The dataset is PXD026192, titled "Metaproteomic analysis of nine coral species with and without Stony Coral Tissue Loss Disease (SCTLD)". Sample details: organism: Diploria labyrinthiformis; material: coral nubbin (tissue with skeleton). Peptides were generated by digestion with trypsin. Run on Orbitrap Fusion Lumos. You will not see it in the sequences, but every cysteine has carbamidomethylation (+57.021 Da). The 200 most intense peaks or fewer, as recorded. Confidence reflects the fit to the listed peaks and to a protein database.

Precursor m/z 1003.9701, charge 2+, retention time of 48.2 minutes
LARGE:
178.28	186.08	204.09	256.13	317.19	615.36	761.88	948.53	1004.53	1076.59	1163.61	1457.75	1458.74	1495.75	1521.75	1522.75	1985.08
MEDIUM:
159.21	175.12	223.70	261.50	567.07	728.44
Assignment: DDPASPNM[Oxidation]SQGYLAQVAAR (confidence 0.55); else DDPASPNM[Oxidation]SQGYIAQVAAR (confidence 0.30)
The I/L forms fit the peaks equally well.
Fragment matches for the first candidate:
* 175.12 = y1
* 256.13 = internal-PAS
* 317.19 = y3
* 615.36 = y6
* 728.44 = y7
* 948.53 = y9
* 1076.59 = y10
* 1163.61 = y11
* 1457.75 = y14-CH4SO
* 1458.74 = y14-CH4SO M+1
* 1521.75 = y14
* 1522.75 = y14 M+1